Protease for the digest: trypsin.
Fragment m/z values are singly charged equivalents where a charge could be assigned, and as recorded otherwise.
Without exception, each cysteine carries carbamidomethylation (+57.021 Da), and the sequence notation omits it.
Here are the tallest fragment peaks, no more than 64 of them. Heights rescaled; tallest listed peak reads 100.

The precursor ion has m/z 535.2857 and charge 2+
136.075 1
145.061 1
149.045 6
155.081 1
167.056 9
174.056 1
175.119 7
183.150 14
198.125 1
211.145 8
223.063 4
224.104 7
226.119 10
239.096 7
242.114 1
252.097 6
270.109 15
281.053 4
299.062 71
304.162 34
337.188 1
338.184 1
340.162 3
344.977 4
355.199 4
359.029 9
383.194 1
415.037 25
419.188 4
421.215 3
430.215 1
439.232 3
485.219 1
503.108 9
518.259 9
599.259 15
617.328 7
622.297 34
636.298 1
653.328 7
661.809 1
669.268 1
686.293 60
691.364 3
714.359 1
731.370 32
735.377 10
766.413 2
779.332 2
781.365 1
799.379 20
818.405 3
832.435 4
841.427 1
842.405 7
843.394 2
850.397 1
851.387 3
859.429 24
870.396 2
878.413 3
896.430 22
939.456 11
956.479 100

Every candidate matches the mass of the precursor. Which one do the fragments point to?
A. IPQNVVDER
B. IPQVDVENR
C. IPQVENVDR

Choose A, IPQNVVDER. b and y ions matched: 11 for A, 6 for B and 6 for C.

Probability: 99%
Interpreted peaks:
175.119 → y1
183.150 → a2
211.145 → b2
304.162 → y2
340.162 → internal PQN
419.188 → y3
421.215 → y7-18(2+)
430.215 → y7(2+)
439.232 → internal PQNV
518.259 → y4
617.328 → y5
653.328 → internal PQNVVD
731.370 → y6
766.413 → b7
841.427 → y7-18
842.405 → y7-17
859.429 → y7
939.456 → y8-17
956.479 → y8